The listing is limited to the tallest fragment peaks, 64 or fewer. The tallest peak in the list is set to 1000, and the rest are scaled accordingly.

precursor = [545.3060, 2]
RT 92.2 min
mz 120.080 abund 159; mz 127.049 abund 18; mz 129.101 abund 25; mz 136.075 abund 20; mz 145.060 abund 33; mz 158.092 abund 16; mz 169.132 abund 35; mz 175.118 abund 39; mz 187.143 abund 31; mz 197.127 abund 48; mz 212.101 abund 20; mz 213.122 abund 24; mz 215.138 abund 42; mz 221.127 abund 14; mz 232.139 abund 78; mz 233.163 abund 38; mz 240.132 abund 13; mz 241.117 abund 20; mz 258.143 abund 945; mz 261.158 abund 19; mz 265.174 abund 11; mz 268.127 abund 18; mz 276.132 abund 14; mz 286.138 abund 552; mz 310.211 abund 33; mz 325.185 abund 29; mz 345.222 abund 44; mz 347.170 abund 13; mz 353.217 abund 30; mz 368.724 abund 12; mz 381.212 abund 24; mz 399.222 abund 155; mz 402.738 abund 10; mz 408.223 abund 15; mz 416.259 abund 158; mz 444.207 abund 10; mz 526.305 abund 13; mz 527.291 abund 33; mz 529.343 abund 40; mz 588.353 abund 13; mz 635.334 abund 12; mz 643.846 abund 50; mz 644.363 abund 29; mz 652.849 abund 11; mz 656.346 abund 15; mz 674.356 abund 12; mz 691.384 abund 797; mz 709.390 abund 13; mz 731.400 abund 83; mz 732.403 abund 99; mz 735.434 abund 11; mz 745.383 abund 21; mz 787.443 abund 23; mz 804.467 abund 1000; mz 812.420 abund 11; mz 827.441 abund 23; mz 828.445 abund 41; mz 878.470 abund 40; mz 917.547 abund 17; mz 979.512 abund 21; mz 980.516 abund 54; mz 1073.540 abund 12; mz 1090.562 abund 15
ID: (+57.02)-DLLFQALGR
Est. probability: 0.65
Not ruled out: D(+57.02)LLFQALGR (0.25)
Source protein: Phenylalanine--tRNA ligase beta subunit (FARSB, Q9NSD9)
Location: 9-17
Protein's organism: Homo sapiens
Observed mass: 1088.597 Da
Peak labels for the leading candidate:
120.080: imm F
145.060: a1
158.092: y1-NH3
175.118: y1
232.139: y2
233.163: internal-LF-CO
258.143: a2
261.158: internal-LF
268.127: b2-H2O
276.132: internal-FQ
286.138: b2
345.222: y3
347.170: internal-FQA
381.212: b3-H2O
399.222: b3
402.738: y7(2+)
416.259: y4
527.291: y5-NH3
691.384: y6
745.383: b6
787.443: y7-NH3
804.467: y7
917.547: y8

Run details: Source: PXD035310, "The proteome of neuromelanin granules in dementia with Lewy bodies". The sample derives from Homo sapiens. Enzyme used for proteolysis: trypsin. Which instrument and fragmentation? Orbitrap Fusion Lumos and HCD.